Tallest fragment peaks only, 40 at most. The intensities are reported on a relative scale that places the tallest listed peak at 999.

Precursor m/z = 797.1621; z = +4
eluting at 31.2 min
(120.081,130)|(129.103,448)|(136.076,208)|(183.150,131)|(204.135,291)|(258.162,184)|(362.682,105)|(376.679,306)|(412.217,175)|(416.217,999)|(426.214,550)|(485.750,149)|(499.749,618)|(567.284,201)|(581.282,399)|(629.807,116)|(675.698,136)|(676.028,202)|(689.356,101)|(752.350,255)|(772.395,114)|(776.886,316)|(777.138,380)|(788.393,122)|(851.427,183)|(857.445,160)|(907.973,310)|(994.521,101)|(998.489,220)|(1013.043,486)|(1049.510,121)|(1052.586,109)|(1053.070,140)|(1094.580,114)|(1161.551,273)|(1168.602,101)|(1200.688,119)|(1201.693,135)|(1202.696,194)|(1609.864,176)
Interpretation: GATHFTHVFYPLTGLTAEKHDSFLVPDGK [high]
Mods: none | Monoisotopic mass: 3184.5982 Da | Precursor mass error: +6.6 ppm | Share of listed intensity explained: 68% | Bonds covered: 10 of 28 | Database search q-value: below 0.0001 | Precursor neutral mass: 3184.619 Da | Order taken from the database: G1-H7, L12-T13, G14-L15, T16-A17, E18-V25, P26-D27, G28-K29
Fragment assignments:
| m/z | ion |
|---|---|
| 416.217 | y4+ |
| 499.749 | b9++ |
| 426.214 | b8++ |
| 1013.043 | y19++ |
| 129.103 | y1-H2O+ |
| 581.282 | b10++ |
| 907.973 | b17++ |
| 376.679 | b7++ |
| 204.135 | y2+ |
| 1161.551 | b10+ |
| 752.350 | b7+ |
| 998.489 | b9+ |
| 136.076 | Y immonium |
| 676.028 | y19+++ isotope |
| 851.427 | b8+ |
| 857.445 | y16++ |
| 675.698 | y19+++ |
| 120.081 | F immonium |
| 629.807 | b11++ |
| 1094.580 | y20++ |
| 772.395 | y14++ |

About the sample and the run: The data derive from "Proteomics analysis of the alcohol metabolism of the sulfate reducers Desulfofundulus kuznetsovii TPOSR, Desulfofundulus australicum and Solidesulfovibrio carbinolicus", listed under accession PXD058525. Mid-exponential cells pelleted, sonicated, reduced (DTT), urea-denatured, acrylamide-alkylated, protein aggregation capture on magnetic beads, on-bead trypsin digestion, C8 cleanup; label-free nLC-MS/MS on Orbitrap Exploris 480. Sample conditions: material: cells; genotype: wild type; treatment: electron donor: methanol; dose: 20 mM; medium: sulfate basal medium with cobalt and vitamin B12; time: mid-exponential phase. Proteolysis was carried out with trypsin. How were the spectra acquired? On Orbitrap Exploris 480, using HCD.